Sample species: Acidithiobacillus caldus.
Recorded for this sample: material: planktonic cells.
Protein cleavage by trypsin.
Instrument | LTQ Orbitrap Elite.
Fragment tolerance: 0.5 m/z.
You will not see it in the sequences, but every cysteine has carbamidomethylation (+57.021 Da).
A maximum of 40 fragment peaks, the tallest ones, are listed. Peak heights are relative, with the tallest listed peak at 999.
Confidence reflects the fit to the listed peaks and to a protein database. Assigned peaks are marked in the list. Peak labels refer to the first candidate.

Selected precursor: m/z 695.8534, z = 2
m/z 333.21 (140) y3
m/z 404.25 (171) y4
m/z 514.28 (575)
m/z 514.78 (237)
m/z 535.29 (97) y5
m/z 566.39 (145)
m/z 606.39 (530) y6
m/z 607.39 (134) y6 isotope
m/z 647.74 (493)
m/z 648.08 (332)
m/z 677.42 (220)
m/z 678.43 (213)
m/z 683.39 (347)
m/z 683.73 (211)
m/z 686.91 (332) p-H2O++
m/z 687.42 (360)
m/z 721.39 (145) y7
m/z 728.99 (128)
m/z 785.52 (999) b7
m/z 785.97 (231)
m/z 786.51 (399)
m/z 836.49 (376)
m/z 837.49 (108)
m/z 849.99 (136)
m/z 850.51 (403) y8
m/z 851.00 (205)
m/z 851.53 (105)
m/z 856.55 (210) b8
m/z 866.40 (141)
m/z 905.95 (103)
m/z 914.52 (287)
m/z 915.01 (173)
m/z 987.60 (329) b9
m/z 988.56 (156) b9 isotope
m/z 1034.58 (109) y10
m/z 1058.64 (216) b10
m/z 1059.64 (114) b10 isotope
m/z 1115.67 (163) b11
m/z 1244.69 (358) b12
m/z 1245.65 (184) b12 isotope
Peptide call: SIRALEDAMAGEK
Confidence: 0.99
Close rivals: none found
Modified residues: none | Elemental formula: C57H99N17O21S | Calculated monoisotopic mass: 1389.6922 Da | Precursor mass error: +0.0 ppm | Matched intensity: 46% | Bonds covered: 9 of 12 | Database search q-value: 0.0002 | Order not shown by the fragments: S1-R3, A4-L5